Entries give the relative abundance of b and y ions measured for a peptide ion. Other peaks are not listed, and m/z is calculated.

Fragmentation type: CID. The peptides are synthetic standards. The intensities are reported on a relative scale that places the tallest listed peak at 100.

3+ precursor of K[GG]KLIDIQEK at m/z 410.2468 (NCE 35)
632.325 / 100.0 (y5+)
517.298 / 44.0 (y4+)
356.721 / 41.0 (b5++)
299.208 / 34.0 (b4++)
404.214 / 32.0 (y3+)
371.240 / 22.0 (b2+)
484.324 / 21.0 (b3+)
493.798 / 18.0 (y8++)
597.408 / 14.0 (b4+)
259.153 / 13.0 (y4++)
316.666 / 13.0 (y5++)
712.435 / 10.0 (b5+)
276.155 / 9.0 (y2+)
429.750 / 8.0 (y7++)
541.814 / 8.0 (b8++)
745.409 / 7.0 (y6+)
477.293 / 5.0 (b7++)
986.588 / 5.0 (y8+)
858.493 / 4.0 (y7+)
147.113 / 3.0 (y1+)
242.666 / 3.0 (b3++)
186.124 / 1.0 (b2++)
202.611 / 1.0 (y3++)
825.519 / 1.0 (b6+)

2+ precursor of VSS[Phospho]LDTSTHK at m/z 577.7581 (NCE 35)
528.224 / 100.0 (y9++)
484.708 / 15.0 (y8++)
688.326 / 7.0 (y6+)
801.410 / 4.0 (y7+)
472.251 / 3.0 (y4+)
354.106 / 2.0 (b3+)
401.209 / 2.0 (y7++)
1008.403 / 2.0 (b9+)
284.172 / 1.0 (y2+)
385.219 / 1.0 (y3+)
968.408 / 1.0 (y8+)

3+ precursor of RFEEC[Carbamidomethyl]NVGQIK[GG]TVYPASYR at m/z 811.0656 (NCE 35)
593.304 / 100.0 (y5+)
756.367 / 97.0 (y6+)
956.484 / 91.0 (y8+)
935.404 / 58.0 (b7+)
1233.568 / 58.0 (b10+)
1120.484 / 55.0 (b9+)
855.436 / 43.0 (y7+)
1198.621 / 27.0 (y9+)
738.357 / 21.0 (b11++)
836.336 / 21.0 (b6+)
599.814 / 20.0 (y9++)
617.288 / 16.0 (b10++)
992.425 / 16.0 (b8+)
562.262 / 14.0 (b4+)
919.946 / 14.0 (b14++)
656.356 / 12.0 (y10++)
838.415 / 12.0 (b13++)
560.746 / 11.0 (b9++)
748.896 / 10.0 (y12++)
425.214 / 8.0 (y3+)
722.293 / 8.0 (b5+)
468.206 / 7.0 (b7++)
433.219 / 6.0 (b3+)
496.251 / 6.0 (y4+)
720.386 / 6.0 (y11++)
1311.706 / 5.0 (y10+)
788.880 / 4.0 (b12++)
798.431 / 3.0 (y13++)
1003.991 / 3.0 (b16++)
304.177 / 2.0 (b2+)
338.182 / 2.0 (y2+)
418.671 / 2.0 (b6++)
999.989 / 2.0 (y16++)
1047.507 / 2.0 (b17++)
1496.786 / 2.0 (y12+)
968.473 / 1.0 (b15++)
1138.044 / 1.0 (y18++)
1475.706 / 1.0 (b11+)

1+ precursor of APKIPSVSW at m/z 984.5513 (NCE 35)
575.282 / 100.0 (y5+)
693.429 / 62.0 (b7+)
816.461 / 57.0 (y7+)
780.461 / 24.0 (b8+)
410.276 / 22.0 (b4+)
688.366 / 22.0 (y6+)
594.361 / 4.0 (b6+)
913.514 / 4.0 (y8+)
507.329 / 3.0 (b5+)
292.129 / 2.0 (y2+)
297.192 / 1.0 (b3+)